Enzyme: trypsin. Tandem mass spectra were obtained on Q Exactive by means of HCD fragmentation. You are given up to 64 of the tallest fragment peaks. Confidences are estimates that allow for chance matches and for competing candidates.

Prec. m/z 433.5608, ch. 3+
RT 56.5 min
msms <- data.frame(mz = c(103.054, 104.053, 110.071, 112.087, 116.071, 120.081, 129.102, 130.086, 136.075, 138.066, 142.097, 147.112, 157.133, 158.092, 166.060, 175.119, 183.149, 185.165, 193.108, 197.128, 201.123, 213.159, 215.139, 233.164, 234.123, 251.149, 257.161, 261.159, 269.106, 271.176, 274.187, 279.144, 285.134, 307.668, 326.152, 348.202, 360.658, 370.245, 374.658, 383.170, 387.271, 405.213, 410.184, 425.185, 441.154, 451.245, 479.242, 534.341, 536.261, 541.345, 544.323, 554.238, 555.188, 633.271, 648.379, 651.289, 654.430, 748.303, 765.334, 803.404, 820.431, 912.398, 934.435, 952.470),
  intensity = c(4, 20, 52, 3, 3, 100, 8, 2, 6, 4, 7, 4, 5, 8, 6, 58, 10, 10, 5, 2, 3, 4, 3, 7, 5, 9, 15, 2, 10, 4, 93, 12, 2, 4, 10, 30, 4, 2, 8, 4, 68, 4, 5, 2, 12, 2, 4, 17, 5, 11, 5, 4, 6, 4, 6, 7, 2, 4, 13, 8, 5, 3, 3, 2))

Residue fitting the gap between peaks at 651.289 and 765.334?
They sit 114.045 apart, and that matches asparagine (N) (residue mass 114.043).

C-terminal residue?
Arginine, R.

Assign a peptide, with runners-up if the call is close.
* PIHMGDNFIVR (99%)

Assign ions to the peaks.
104.053: imm. M | 110.071: imm. H | 112.087: imm. R-NH3 | 120.081: imm. F | 158.092: y1-NH3+ | 175.119: y1+ | 183.149: a2+ | 185.165: internal IV-CO | 213.159: internal IV | 233.164: internal FI-CO | 251.149: internal IH | 257.161: y2-NH3+ | 261.159: internal FI | 269.106: internal HM | 274.187: y2+ | 326.152: b6++ | 348.202: b3+ | 370.245: y3-NH3+ | 374.658: b7-NH3++ | 383.170: b7++ | 387.271: y3+ | 441.154: internal HMGD | 451.245: a4+ | 479.242: b4+ | 534.341: y4+ | 536.261: b5+ | 648.379: y5+ | 651.289: b6+ | 748.303: b7-NH3+ | 765.334: b7+ | 803.404: y7-NH3+ | 820.431: y7+ | 912.398: b8+ | 934.435: y8-NH3+

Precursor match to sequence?
The calculated m/z comes out at 433.5607, for an error of +0.3 ppm.

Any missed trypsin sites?
The peptide contains none.